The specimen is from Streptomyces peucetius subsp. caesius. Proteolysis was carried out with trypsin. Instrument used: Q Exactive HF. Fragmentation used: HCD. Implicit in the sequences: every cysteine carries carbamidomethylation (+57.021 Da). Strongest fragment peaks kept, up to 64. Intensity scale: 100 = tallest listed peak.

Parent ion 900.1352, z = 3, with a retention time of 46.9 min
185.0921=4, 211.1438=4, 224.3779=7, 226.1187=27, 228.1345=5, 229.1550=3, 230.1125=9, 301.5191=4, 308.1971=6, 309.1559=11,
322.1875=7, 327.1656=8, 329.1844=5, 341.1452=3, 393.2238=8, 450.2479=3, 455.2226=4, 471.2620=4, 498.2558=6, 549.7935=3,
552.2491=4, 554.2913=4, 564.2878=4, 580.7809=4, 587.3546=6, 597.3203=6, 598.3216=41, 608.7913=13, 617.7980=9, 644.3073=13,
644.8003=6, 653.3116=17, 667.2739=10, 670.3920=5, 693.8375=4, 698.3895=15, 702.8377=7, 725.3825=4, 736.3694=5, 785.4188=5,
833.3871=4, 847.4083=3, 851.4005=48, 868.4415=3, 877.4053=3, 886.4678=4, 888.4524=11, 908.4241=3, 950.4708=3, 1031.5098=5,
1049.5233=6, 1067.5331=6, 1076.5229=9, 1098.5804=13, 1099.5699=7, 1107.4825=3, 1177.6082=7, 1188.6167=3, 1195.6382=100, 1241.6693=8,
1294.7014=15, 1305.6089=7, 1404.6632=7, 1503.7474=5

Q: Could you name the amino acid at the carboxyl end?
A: K = lysine.

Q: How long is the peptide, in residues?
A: The peptide is 26 residues long.

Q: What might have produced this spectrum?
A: AIHAGNTADPQTGAVVPPIYQVSTYK [99%]

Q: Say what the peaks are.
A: 498.2558 is y4; 597.3203 is y5 +V; 725.3825 is y6 +Q; 888.4524 is y7 +Y; 1098.5804 is y9 +PI; 549.7935 is y9++; 1195.6382 is y10 +P; 598.3216 is y10++; 1294.7014 is y11 +V; 322.1875 is b3 +AIH; 393.2238 is b4 +A; 450.2479 is b5 +G; 564.2878 is b6 +N; 736.3694 is b8 +TA; 851.4005 is b9 +D; 1076.5229 is b11 +PQ; 617.7980 is b13++ +TG; 1305.6089 is b14 +A; 653.3116 is b14++; 1404.6632 is b15 +V; 702.8377 is b15++; 1503.7474 is b16 +V; 1177.6082 is y10-H2O; 833.3871 is b9-H2O; 608.7913 is b13-H2O++; 644.3073 is b14-H2O++; 644.8003 is b14-NH3++; 693.8375 is b15-H2O++; 211.1438 is internal PI; 226.1187 is internal PQ; 228.1345 is internal QV; 230.1125 is internal QT; 308.1971 is internal PPI; 309.1559 is internal PQT-H2O; 327.1656 is internal PQT; 341.1452 is internal DPQ; 455.2226 is internal PQTGA; 471.2620 is internal PPIY; 554.2913 is internal PQTGAV; 698.3895 is internal PPIYQV

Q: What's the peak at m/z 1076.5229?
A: Peak m/z 1076.5229 -> b11: the first 11 residues (AIHAGNTADPQ), charge 1+.